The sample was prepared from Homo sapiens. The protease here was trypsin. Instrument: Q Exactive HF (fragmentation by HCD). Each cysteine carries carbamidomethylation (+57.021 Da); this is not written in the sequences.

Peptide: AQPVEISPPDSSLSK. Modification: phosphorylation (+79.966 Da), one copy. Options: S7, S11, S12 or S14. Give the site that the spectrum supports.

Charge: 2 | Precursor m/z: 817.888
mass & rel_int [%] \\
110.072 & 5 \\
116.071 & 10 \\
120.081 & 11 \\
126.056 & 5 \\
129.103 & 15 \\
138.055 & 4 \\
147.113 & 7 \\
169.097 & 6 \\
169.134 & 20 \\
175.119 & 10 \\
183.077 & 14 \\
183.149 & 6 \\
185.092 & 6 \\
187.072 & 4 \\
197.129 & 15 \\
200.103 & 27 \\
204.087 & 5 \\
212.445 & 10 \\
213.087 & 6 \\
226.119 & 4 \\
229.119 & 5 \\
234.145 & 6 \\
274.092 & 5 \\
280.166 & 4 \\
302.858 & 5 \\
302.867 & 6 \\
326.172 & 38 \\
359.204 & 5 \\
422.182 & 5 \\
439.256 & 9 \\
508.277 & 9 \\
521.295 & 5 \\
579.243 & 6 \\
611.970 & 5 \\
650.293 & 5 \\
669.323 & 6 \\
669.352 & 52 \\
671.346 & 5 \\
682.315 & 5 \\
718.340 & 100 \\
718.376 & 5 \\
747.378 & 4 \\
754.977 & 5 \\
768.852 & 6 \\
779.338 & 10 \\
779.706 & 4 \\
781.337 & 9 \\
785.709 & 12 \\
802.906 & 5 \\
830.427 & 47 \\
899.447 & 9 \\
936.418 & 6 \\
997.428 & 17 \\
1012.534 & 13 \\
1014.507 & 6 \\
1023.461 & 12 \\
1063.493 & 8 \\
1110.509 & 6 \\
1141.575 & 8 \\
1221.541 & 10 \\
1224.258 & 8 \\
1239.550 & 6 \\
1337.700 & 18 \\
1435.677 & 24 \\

S7 carries the modification: AQPVEIS(ph)PPDSSLSK. The site that agrees with y5 at 521.295 and y8 at 830.427 is S7 and not S11. The observation of y5 at 521.295 and y8 at 830.427 is consistent with S7 and inconsistent with S12. y2 at 234.145, y5 at 521.295 and y8 at 830.427 can be matched with the modification on S7, but not with it on S14.

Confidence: confident, 99%
Fragment annotation:
| m/z | ion |
|---|---|
| 147.113 | y1 |
| 234.145 | y2 |
| 521.295 | y5 |
| 830.427 | y8 |
| 997.428 | y9 |
| 1110.509 | y10 |
| 1239.550 | y11 |
| 1435.677 | y13 |
| 718.340 | y13++ |
| 200.103 | b2 |
| 129.103 | y1-H2O |
| 899.447 | y9-H3PO4 |
| 1012.534 | y10-H3PO4 |
| 1141.575 | y11-H3PO4 |
| 1221.541 | y11-H2O |
| 1337.700 | y13-H3PO4 |
| 669.352 | y13-H3PO4++ |
| 183.077 | b2-NH3 |
| 169.134 | int(PV-CO) |
| 185.092 | int(PD-CO) |
| 197.129 | int(PV) |
| 213.087 | int(PD) |
| 226.119 | int(QP) |
| 229.119 | int(VE) |
| 326.172 | int(PVE) |
| 439.256 | int(PVEI) |